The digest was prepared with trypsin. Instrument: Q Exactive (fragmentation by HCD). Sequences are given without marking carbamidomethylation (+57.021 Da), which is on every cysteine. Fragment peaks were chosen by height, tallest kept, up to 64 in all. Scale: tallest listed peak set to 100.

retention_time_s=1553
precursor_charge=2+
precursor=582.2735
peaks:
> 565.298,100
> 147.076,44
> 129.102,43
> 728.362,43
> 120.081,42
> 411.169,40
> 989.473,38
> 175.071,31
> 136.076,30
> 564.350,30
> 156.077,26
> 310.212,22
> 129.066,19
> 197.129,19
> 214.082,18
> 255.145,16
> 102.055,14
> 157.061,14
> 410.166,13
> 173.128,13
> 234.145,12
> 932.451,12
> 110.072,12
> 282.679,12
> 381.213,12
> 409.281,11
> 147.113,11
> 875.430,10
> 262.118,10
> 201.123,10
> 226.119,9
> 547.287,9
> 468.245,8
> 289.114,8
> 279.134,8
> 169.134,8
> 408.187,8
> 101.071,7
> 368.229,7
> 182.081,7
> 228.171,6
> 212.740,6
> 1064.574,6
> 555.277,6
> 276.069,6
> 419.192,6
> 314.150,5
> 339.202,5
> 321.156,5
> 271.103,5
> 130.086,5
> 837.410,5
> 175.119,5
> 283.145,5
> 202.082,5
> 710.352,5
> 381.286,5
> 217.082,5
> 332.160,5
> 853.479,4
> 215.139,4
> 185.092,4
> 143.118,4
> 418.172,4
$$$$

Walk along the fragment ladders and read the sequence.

The precursor ion at m/z 582.2735 carries charge 2+, so its neutral mass is 1162.532 Da.

Take water plus a proton (19.018) as the start and read the y series from the C-terminus:
y1 147.113: +128.095 = K
y2 234.145: +87.032 = S
y3 381.213: +147.068 = F
y4 468.245: +87.032 = S
y5 565.298: +97.053 = P
y6 728.362: +163.064 = Y
y7 875.430: +147.068 = F
y8 932.451: +57.021 = G
y9 989.473: +57.022 = G
Going from the last y ion to the whole peptide (MH+): 174.07 = tentatively S + S

b ions in order from the N-terminus, measured from a proton (1.007):
b2 175.071: +174.064 = tentatively S + S
b? 289.114: +114.043 = tentatively N, or G + G

Partial sequence: [gap 174.064]GGFYPSFSK.

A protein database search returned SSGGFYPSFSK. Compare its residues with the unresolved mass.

SS weighs 174.064, for the gap of 174.064.
Total: 1162.529 Da calculated, 1162.532 Da from the precursor.

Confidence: very strong
Peaks accounted for: immonium F at 120.08 | y_1-H2O at 129.10 | y_1-NH3 at 130.09 | immonium Y at 136.08 | a_2 at 147.08 | y_1 at 147.11 | b_2-H2O at 157.06 | b_2 at 175.07 | internal PS at 185.09 | internal SGG at 202.08 | b_3-H2O at 214.08 | y_2 at 234.15 | internal GGF at 262.12 | b_4-H2O at 271.10 | b_4 at 289.11 | internal PSF-H2O at 314.15 | internal PSF at 332.16 | y_3 at 381.21 | b_5-H2O at 418.17 | internal PSFS at 419.19 | y_4 at 468.25 | y_5-H2O at 547.29 | y_5 at 565.30 | y_6-H2O at 710.35 | y_6 at 728.36 | y_7 at 875.43 | y_8 at 932.45 | y_9 at 989.47